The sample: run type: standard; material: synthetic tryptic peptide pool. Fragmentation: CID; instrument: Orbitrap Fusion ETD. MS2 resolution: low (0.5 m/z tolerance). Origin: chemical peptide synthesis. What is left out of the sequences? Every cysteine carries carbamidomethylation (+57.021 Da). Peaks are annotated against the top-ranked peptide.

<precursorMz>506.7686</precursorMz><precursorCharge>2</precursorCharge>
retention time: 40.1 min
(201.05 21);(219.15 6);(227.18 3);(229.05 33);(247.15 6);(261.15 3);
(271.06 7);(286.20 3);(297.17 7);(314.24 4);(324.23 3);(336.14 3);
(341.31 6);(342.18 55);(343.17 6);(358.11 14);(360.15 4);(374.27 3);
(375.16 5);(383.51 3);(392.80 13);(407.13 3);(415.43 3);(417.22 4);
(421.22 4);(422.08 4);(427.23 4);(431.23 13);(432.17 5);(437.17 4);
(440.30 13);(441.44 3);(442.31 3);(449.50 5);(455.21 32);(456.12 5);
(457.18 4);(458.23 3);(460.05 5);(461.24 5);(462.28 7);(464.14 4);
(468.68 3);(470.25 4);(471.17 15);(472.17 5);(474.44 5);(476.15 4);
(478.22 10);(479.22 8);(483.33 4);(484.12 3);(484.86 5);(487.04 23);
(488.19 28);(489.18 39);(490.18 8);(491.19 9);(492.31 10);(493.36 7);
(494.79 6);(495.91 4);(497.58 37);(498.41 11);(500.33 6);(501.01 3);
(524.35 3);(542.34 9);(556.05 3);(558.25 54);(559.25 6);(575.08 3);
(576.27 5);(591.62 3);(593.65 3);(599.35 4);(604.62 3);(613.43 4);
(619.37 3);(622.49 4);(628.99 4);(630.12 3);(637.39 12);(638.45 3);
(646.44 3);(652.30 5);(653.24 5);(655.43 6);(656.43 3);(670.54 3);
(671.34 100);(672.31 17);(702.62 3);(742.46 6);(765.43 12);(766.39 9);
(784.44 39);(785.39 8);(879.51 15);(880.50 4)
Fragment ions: 271.06 y2, 358.11 y3, 471.17 y4, 558.25 y5, 671.34 y6, 784.44 y7, 392.80 y7++, 229.05 b2, 342.18 b3, 455.21 b4, 542.34 b5, 655.43 b6, 742.46 b7, 879.51 b8, 324.23 b3-H2O, 524.35 b5-H2O, 637.39 b6-H2O, 201.05 a2, 314.24 a3, 440.30 b8++ or y8-H2O++, 497.58 precursor-H2O++, 456.12 b4 13C, 472.17 y4 13C, 559.25 y5 13C, 638.45 b6-H2O 13C, 656.43 b6 13C, 672.31 y6 13C, 785.39 y7 13C, 880.50 b8 13C
Candidate: DLIISISHD
Certainty: 0.99
Other possibilities: none close
Modified residues: none | Molecular formula: C44H73N11O16 | Theoretical neutral mass: 1011.5237 Da | Matched intensity: 56% | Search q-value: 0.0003 | Measured neutral mass: 1011.523 Da